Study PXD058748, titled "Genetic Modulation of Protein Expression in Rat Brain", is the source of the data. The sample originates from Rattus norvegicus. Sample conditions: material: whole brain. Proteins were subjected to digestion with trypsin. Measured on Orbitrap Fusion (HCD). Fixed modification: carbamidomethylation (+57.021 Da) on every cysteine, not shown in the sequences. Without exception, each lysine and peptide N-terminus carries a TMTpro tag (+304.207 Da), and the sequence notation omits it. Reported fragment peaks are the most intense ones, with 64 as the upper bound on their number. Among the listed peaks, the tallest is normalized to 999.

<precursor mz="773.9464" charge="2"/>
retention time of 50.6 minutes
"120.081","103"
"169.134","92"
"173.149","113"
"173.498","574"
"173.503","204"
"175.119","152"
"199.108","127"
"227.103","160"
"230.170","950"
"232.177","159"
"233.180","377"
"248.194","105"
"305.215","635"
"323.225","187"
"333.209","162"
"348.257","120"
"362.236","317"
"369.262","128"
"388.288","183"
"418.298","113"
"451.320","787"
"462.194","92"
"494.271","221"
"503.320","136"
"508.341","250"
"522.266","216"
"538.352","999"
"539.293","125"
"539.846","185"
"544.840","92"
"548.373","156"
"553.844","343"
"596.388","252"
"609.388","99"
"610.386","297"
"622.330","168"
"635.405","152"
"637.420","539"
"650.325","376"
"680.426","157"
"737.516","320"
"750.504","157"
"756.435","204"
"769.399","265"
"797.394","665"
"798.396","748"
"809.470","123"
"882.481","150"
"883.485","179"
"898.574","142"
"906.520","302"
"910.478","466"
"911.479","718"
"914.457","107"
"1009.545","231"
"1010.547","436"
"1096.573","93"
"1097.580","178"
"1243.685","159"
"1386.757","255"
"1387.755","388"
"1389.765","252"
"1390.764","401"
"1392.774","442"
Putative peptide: GCQFIVSK
Estimated confidence: 0.99
PTMs: only the fixed ones; Formula: C57[13C]14H117N13[15N]4O18S; Precursor mass error: -3.3 ppm; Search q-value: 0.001; Order not shown by the fragments: none
Identified fragments:
y1	451.32
y2	538.35
y3	637.42
y4	750.50
b1	362.24
b2	522.27
b3	650.33
b4	797.39
b5	910.48
b6	1009.55
b7	1096.57
a2	494.27
a3	622.33
a4	769.40
a5	882.48
immonium F	120.08
whole tag	305.22